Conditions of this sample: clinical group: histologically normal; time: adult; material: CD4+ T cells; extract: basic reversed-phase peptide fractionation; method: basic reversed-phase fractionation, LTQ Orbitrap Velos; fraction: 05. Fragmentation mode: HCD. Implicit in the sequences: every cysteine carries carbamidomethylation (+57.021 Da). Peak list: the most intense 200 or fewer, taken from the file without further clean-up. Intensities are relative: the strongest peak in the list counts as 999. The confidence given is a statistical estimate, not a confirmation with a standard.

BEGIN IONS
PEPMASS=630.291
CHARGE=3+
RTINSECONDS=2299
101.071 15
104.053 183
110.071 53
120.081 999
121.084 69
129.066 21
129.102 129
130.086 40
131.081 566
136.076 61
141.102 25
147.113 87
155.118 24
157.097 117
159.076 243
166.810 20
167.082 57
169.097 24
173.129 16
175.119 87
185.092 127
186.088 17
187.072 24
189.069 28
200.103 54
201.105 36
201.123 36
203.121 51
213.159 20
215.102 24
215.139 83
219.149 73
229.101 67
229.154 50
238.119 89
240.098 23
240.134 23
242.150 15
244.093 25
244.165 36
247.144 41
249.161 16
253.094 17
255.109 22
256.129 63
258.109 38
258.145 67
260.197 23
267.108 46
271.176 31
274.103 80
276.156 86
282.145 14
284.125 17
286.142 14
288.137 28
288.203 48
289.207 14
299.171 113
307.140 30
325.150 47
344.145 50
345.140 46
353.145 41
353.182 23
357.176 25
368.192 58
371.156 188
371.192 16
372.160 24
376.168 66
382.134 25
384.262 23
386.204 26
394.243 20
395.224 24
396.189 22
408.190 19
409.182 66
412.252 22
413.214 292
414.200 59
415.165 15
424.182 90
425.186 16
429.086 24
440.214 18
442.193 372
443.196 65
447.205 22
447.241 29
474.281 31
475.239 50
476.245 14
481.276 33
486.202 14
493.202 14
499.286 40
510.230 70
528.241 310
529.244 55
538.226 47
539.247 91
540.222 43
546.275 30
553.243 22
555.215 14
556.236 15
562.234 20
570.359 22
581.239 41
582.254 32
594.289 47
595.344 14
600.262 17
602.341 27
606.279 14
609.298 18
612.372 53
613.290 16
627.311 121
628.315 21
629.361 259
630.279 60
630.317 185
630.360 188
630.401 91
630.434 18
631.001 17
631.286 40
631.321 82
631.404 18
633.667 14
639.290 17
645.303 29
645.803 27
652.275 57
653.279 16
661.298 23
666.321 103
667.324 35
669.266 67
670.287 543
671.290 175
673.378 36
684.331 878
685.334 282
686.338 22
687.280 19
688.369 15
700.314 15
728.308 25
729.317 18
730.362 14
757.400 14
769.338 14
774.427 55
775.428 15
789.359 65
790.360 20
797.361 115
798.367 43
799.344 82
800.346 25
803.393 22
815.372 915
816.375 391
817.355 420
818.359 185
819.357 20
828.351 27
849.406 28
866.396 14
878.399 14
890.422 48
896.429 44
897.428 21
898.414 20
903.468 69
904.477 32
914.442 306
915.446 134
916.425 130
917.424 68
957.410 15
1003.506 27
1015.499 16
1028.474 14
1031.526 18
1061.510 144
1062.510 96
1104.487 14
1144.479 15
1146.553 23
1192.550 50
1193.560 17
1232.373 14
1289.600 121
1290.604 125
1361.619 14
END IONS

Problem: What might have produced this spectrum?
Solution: {"SAPSADAPMFVMGVN(deam)HEK": "very strong, 99%"}

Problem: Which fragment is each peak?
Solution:
- imm(M), 104.053
- imm(H), 110.071
- imm(F), 120.081
- imm(F) iso1, 121.084
- y1-18, 129.102
- y1-17, 130.086
- a2, 131.081
- int AP-28, 141.102
- y1, 147.113
- int GV, 157.097
- b2, 159.076
- int PS-18, 167.082
- int AP, 169.097
- int PS, 185.092
- int AD, 187.072
- int MG, 189.069
- int PM-28, 201.105
- int VN(deam), 215.102
- int FV-28, 219.149
- int PM, 229.101
- b3-18, 238.119
- int FV, 247.144
- int N(deam)H, 253.094
- b3, 256.129
- int ADA, 258.109
- y2-18, 258.145
- int HE, 267.108
- int SAD, 274.103
- y2, 276.156
- int DAP, 284.125
- int VMG, 288.137
- b4-18, 325.150
- int SADA, 345.140
- int PSAD, 371.156
- int PSAD iso1, 372.160
- int PMF, 376.168
- int N(deam)HE, 382.134
- a5, 386.204
- b5-18, 396.189
- y7^2+, 408.190
- int GVN(deam)H, 409.182
- y3, 413.214
- b5, 414.200
- int DAPM, 415.165
- int PSADA, 442.193
- int PSADA iso1, 443.196
- int APMF, 447.205
- int PMFV, 475.239
- int PMFV iso1, 476.245
- y4-18, 510.230
- y4, 528.241
- y4 iso1, 529.244
- int PSADAP, 539.247
- b7-18, 582.254
- b7, 600.262
- int PMFVM, 606.279
- y5-18, 609.298
- y5, 627.311
- y5 iso1, 628.315
- y11^2+, 645.303
- y11^2+ iso1, 645.803
- y6-18, 666.321
- y6-18 iso1, 667.324
- y6, 684.331
- y6 iso1, 685.334
- y6 iso2, 686.338
- y7-18, 797.361
- y7-18 iso1, 798.367
- y7, 815.372
- y7 iso1, 816.375
- b9, 828.351
- y8-18, 896.429
- y8-18 iso1, 897.428
- y8, 914.442
- y8 iso1, 915.446
- b10-18, 957.410
- y9, 1061.510
- y9 iso1, 1062.510
- y10, 1192.550
- y10 iso1, 1193.560
- y11, 1289.600
- y11 iso1, 1290.604
- b14, 1361.619